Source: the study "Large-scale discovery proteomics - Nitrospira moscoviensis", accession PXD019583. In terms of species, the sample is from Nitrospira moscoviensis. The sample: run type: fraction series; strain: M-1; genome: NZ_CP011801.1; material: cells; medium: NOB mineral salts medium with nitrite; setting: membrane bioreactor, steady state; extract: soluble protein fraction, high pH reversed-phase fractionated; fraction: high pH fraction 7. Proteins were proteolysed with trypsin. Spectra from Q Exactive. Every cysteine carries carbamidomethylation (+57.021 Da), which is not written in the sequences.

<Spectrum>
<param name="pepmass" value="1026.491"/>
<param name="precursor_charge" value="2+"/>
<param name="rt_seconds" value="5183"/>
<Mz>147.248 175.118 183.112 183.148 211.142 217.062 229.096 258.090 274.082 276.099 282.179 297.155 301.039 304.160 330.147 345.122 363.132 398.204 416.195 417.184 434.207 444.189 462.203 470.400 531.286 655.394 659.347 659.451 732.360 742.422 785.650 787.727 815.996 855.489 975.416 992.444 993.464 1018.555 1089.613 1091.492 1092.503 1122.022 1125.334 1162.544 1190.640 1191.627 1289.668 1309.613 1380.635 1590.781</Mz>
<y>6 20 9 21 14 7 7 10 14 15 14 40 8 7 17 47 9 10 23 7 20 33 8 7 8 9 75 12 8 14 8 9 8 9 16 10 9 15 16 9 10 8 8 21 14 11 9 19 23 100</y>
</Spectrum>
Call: AGM(+15.99)SVPIAFAVW(+31.99)DGANIER
Certainty: 0.90
Modifications: oxidation on M3 and dioxidation on W12 | Formula: C90H138N24O29S | Cleavages seen: 12 of 18 | Observed mass: 2050.967 Da | Order taken from the database: A1-M3, P6-I7, W12-D13, G14-A15, N16-I17
Labelled peaks:
m/z 175.12: y1
m/z 183.15: internal PI-CO
m/z 211.14: internal PI
m/z 258.09: b3-H2O
m/z 276.10: b3
m/z 282.18: internal PIA
m/z 304.16: y2
m/z 345.12: b4-H2O
m/z 363.13: b4
m/z 398.20: b5-CH4SO
m/z 434.21: a5
m/z 444.19: b5-H2O
m/z 462.20: b5
m/z 531.29: y4
m/z 659.35: y6
m/z 975.42: y8-NH3
m/z 992.44: y8
m/z 1091.49: y9
m/z 1092.50: y9 M+1
m/z 1162.54: y10
m/z 1309.61: y11
m/z 1380.64: y12
m/z 1590.78: y14